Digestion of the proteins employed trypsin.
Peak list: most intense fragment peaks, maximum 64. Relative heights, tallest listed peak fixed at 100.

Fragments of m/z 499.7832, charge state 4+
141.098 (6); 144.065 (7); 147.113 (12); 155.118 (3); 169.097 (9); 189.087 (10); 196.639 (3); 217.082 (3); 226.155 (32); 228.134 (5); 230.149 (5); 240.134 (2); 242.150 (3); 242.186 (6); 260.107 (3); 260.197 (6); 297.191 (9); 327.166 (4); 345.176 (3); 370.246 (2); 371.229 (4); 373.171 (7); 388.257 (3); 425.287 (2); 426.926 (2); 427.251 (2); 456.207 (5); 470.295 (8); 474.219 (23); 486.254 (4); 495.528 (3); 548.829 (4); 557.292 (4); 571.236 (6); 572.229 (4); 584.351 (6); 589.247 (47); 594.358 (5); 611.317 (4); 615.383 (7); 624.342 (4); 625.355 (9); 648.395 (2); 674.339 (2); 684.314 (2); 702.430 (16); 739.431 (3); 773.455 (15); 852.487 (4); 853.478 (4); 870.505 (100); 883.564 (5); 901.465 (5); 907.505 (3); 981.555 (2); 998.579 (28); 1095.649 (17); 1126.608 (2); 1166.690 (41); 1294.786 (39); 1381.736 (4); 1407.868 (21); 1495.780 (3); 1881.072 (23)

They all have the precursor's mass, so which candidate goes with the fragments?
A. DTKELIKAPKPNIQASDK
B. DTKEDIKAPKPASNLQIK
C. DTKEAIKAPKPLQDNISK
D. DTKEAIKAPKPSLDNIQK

Choose B, DTKEDIKAPKPASNLQIK.

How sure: 0.99
Peak labels: 147.113 y1, 169.097 internal AP, 189.087 a2, 217.082 b2, 226.155 internal PK, 228.134 internal NL, 230.149 internal TK, 242.150 internal LQ, 242.186 y2-H2O, 260.197 y2, 297.191 internal KAP, 327.166 b3-H2O, 345.176 b3, 370.246 y3-H2O, 371.229 y3-NH3, 373.171 internal KED, 388.257 y3, 425.287 internal KAPK, 456.207 b4-H2O, 474.219 b4, 486.254 internal KEDI, 495.528 p-NH3++++, 571.236 b5-H2O, 589.247 b5, 611.317 internal PASNLQ, 615.383 y5, 684.314 b6-H2O, 773.455 y7, 852.487 y8-H2O, 853.478 y8-NH3, 870.505 y8, 901.465 b8, 1095.649 y10, 1126.608 b10, 1166.690 y11, 1294.786 y12, 1381.736 b13, 1407.868 y13, 1495.780 b14, 1881.072 y17